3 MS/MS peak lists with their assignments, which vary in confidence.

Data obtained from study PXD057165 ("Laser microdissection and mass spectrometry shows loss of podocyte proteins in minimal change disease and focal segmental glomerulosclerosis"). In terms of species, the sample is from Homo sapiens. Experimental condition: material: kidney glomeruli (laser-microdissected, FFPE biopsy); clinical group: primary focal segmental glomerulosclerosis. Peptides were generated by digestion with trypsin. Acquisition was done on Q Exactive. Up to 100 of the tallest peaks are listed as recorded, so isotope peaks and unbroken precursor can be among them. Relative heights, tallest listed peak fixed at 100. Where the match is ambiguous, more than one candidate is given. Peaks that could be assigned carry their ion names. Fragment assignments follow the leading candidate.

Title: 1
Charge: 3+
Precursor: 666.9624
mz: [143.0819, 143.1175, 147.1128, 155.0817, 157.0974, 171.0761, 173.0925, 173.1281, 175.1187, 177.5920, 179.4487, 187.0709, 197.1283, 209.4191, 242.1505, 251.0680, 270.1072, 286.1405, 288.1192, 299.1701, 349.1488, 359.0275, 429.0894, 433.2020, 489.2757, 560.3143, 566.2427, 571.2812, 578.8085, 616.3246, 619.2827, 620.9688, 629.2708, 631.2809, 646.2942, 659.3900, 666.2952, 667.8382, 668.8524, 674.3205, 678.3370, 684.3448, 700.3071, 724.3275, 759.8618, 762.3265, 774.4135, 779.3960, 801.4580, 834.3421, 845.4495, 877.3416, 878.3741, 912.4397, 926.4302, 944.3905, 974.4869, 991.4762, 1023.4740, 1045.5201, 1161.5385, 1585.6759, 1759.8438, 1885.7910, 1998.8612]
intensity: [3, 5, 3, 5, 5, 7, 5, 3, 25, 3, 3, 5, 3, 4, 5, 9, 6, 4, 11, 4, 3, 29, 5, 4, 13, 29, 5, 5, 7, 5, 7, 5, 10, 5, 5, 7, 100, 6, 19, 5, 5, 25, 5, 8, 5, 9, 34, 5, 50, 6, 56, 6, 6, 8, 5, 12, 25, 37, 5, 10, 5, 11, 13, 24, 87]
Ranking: unidentified
Measured neutral mass: 1997.865 Da

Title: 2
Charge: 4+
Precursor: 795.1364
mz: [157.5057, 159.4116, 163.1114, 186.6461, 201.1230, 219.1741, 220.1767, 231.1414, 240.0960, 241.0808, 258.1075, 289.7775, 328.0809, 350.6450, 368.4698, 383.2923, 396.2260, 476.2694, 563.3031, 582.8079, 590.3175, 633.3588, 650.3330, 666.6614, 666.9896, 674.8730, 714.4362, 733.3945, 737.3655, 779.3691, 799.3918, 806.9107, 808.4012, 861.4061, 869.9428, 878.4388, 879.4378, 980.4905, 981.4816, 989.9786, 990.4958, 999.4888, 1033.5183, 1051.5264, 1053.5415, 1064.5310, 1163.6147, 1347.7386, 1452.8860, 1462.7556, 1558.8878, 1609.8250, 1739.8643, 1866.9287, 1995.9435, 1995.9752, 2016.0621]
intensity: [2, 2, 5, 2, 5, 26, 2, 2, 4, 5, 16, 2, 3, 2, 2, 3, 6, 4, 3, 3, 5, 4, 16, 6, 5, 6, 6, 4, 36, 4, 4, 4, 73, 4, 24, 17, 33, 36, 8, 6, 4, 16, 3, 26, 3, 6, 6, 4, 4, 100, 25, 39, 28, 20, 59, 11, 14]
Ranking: no confident match
Measured neutral mass: 3176.516 Da

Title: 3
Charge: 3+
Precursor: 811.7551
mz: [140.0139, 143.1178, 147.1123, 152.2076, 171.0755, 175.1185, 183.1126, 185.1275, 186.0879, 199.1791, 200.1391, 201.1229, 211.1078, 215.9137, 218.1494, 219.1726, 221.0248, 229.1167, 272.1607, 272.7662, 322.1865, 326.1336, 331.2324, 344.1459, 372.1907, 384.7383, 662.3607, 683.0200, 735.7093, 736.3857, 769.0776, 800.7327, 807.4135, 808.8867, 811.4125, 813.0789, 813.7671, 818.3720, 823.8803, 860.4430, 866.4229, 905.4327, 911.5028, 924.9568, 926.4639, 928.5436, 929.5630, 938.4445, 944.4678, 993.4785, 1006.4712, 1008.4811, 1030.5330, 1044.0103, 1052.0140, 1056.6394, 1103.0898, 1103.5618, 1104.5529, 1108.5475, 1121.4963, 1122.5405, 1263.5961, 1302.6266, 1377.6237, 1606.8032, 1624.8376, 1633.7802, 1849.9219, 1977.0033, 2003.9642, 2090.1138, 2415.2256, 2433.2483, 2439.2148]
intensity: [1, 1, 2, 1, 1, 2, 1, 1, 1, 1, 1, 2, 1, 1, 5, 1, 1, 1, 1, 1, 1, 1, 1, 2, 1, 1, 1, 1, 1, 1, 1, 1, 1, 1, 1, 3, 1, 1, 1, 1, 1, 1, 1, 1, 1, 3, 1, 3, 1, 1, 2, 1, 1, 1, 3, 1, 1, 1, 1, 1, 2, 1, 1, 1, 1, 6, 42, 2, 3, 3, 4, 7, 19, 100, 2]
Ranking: no peptide assigned
Measured neutral mass: 2432.243 Da